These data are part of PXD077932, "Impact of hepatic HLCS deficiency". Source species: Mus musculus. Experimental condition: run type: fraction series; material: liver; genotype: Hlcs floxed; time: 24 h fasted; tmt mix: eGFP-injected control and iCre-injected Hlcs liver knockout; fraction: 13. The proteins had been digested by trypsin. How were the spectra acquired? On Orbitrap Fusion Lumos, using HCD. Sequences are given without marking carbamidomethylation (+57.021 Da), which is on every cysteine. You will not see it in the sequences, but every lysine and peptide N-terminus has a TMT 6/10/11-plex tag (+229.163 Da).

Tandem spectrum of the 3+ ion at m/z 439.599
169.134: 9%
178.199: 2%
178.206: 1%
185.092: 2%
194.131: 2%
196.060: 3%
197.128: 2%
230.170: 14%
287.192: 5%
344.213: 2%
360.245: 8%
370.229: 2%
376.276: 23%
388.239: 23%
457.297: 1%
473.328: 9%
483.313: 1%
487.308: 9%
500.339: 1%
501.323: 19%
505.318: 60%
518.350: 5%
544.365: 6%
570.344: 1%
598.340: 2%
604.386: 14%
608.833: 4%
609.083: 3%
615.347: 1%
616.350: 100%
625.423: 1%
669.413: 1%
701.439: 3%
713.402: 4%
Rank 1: GTLDPVEK (confident, 99%)
PTMs: only the fixed ones
Theoretical neutral mass: 1315.7753 Da
Explained intensity: 89%
Species: Mus musculus
Neutral mass: 1315.775 Da
Order not shown by the fragments: none
Explained peaks:
m/z 616.350: b4
m/z 505.318: y2
m/z 388.239: b2
m/z 376.276: y1
m/z 501.323: b3
m/z 604.386: y3
m/z 230.170: cleaved tag
m/z 487.308: y2-H2O
m/z 169.134: internal PV-CO
m/z 473.328: a3
m/z 360.245: a2
m/z 287.192: b1
m/z 713.402: b5
m/z 701.439: y4
m/z 370.229: b2-H2O
m/z 598.340: b4-H2O
m/z 197.128: internal PV
m/z 483.313: b3-H2O